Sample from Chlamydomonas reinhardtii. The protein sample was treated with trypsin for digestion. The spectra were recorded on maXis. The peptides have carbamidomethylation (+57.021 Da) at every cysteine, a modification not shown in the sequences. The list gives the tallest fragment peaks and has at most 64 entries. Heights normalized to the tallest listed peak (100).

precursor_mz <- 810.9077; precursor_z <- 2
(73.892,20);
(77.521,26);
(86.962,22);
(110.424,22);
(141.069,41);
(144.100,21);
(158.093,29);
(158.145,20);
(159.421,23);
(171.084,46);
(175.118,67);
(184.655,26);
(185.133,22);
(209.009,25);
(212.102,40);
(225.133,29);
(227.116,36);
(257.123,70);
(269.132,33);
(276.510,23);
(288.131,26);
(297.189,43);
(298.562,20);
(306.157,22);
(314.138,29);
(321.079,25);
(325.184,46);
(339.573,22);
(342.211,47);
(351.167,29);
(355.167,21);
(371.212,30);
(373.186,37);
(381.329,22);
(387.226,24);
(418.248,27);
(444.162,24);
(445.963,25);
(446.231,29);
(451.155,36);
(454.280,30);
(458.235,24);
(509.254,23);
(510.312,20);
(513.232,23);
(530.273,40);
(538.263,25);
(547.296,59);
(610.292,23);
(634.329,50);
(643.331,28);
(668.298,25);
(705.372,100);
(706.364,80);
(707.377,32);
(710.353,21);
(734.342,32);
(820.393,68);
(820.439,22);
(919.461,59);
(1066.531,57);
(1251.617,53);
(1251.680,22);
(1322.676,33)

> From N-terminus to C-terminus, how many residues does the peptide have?
Peptide length = 16 residues.

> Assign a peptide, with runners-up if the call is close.
1. GGALAGQFVDASPFQR - 0.95

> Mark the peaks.
175.12 [y1]; 547.30 [y4]; 634.33 [y5]; 705.37 [y6]; 820.39 [y7]; 919.46 [y8]; 1066.53 [y9]; 1251.62 [y11]; 530.27 [y4-NH3]; 538.26 [b7-NH3]; 158.09 [a3]; 257.12 [int AGQ]; 373.19 [int PFQ]